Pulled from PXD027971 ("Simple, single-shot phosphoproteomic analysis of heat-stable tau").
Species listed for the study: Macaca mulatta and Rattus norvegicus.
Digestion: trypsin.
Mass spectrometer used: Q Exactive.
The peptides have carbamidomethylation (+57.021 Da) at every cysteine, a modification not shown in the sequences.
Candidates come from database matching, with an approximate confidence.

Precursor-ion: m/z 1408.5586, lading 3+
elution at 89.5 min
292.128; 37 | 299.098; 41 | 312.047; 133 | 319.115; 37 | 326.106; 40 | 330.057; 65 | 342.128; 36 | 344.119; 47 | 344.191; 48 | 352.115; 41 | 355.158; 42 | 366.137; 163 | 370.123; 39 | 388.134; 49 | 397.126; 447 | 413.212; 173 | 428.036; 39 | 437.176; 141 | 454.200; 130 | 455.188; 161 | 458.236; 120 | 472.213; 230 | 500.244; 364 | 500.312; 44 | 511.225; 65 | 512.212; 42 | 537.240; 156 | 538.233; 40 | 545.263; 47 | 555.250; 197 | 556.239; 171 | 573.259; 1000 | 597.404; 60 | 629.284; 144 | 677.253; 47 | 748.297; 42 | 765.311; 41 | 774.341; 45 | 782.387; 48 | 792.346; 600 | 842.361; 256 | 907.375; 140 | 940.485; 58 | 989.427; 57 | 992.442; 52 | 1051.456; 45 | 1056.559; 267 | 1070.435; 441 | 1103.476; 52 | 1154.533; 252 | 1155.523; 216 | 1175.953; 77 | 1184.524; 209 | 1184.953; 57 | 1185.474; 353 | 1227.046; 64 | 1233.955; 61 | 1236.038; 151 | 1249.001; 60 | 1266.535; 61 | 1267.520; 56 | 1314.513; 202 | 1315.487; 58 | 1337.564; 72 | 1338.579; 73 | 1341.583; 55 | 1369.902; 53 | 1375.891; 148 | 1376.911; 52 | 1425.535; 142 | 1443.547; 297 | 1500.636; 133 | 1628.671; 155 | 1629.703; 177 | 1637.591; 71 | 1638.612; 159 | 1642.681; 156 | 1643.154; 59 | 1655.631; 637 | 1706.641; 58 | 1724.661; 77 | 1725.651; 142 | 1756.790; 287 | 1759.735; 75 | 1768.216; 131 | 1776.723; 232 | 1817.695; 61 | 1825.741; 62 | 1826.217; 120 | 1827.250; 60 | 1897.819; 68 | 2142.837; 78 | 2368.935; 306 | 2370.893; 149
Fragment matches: {"292.128": "int. YQ", "326.106": "b(4)-H2O", "342.128": "int. PDE", "344.119": "b(4)", "344.191": "int. GGKT", "413.212": "y(3)", "455.188": "b(5)-NH3", "472.213": "b(5)", "500.244": "y(4)", "512.212": "int. NYAY", "545.263": "a(6)", "555.250": "b(6)-H2O", "556.239": "b(6)-NH3", "573.259": "b(6)", "629.284": "y(5)", "774.341": "y(6)-H2O", "792.346": "y(6)", "842.361": "b(9)", "907.375": "y(7)", "989.427": "b(10)", "1070.435": "y(8)", "1103.476": "b(11)", "1184.953": "y(20)-H3PO4^2", "1185.474": "y(9)", "1233.955": "y(20)^2", "1249.001": "y(21)-H3PO4^2", "1266.535": "b(12)", "1314.513": "y(10)", "1337.564": "b(13)", "1338.579": "b(13) isotope", "1341.583": "b(25)-H3PO4^2", "1425.535": "y(11)-H2O", "1443.547": "y(11)", "1500.636": "b(14)", "1628.671": "b(15)", "1638.612": "y(13)-NH3", "1655.631": "y(13)", "1724.661": "y(14)-H3PO4", "1725.651": "y(14)-H3PO4 isotope", "1756.790": "b(16)", "1776.723": "y(30)-H3PO4^2", "1825.741": "y(30)^2", "1827.250": "y(31)-H3PO4^2", "2142.837": "y(18)-H3PO4", "2368.935": "y(20)-H3PO4"}
Suggested sequence: DNGGKTPGDFNYAYQKPESTTES[+79.9663]PDEEDYDYESHEK picked at isotope +1
Estimated confidence: highly likely, 90%
Lower-ranked matches: none
Chemical formula: C177H249N44O75P; Intensity explained: 62%; Source protein: Microtubule-associated protein 1B (Map1b, P15205); Protein positions: 1852-1887; Species: Rattus norvegicus; Neutral mass: 4222.654 Da (M+1 peak); Order taken from the database: D1-G4, P7-D9, P17-S23, P24-D25, H34-K36